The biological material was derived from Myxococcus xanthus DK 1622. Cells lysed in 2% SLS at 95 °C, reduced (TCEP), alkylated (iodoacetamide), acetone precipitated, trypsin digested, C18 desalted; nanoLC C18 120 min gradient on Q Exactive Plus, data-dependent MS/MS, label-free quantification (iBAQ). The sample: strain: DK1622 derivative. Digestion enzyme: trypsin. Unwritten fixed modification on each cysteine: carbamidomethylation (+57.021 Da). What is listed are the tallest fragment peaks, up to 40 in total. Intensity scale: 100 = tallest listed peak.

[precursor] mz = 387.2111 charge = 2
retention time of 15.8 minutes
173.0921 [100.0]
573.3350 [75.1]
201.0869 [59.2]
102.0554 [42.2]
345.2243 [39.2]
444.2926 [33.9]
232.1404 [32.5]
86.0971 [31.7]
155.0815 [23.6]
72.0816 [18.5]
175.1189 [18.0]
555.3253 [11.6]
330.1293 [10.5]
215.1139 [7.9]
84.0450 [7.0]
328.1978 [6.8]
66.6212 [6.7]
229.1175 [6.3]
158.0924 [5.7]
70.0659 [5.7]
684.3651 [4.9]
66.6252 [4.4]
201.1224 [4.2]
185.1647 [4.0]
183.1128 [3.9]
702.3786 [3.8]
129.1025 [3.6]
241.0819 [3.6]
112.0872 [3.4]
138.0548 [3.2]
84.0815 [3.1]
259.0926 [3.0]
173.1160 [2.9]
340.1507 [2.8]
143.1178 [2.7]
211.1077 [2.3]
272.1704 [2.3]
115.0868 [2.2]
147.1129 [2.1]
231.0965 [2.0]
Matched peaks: 72.0816 (imm. V) | 84.0450 (imm. E-H2O) | 86.0971 (imm. L/I) | 102.0554 (imm. E) | 112.0872 (imm. R-NH3) | 158.0924 (y1-NH3) | 173.0921 (a2) | 175.1189 (y1) | 201.0869 (b2) | 201.1224 (int. EV-CO) | 211.1077 (int. EV-H2O) | 215.1139 (y2-NH3) | 229.1175 (int. EV) | 231.0965 (int. EE-CO) | 232.1404 (y2) | 241.0819 (int. EE-H2O) | 259.0926 (int. EE) | 328.1978 (y3-NH3) | 330.1293 (b3) | 345.2243 (y3) | 444.2926 (y4) | 555.3253 (y5-H2O) | 573.3350 (y5) | 684.3651 (y6-H2O) | 702.3786 (y6)
Proposed peptide: AEEVLGR
Chance of being right: 99%
Runners-up: -
Mods: none | Formula: C32H56N10O12 | Precursor error: -0.3 ppm | Matched intensity: 88% | Source protein: Oxidoreductase, aldo/keto reductase family (MXAN_6482, Q1CYB9) | Species: Myxococcus xanthus | Order not shown by the fragments: none